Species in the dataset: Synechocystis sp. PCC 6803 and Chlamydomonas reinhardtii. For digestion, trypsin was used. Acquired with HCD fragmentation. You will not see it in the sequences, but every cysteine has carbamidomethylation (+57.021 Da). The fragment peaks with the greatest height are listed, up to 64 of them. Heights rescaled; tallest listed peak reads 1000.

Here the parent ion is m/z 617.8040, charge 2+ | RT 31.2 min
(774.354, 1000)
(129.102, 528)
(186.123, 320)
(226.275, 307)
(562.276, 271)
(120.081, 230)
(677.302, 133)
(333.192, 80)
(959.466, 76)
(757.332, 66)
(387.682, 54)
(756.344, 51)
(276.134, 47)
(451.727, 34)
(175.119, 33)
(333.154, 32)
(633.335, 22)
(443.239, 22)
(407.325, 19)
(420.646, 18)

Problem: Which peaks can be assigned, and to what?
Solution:
* 175.119 = y1
* 562.276 = y5
* 677.302 = y6
* 774.354 = y7
* 387.682 = y7²⁺
* 451.727 = y8²⁺
* 959.466 = y9
* 276.134 = b3
* 333.154 = b4
* 757.332 = y7-NH3
* 443.239 = b5-H2O
* 186.123 = int. GK
* 333.192 = int. FGK
* 120.081 = Imm-F

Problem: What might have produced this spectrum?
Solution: GAFGKPN(+0.98)GVCAR, probability 98%

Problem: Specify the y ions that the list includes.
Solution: y1, y5, y6, y7, y8 and y9.

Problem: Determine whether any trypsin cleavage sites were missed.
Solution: No, none.

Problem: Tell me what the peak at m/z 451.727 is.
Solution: At m/z 451.727 the ion is y8²⁺, which denotes the last 8 residues (KPNGVCAR), charge 2+.

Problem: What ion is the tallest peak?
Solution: The annotation at m/z 774.354 is y7, which stands for the last 7 residues (PNGVCAR), charge 1+.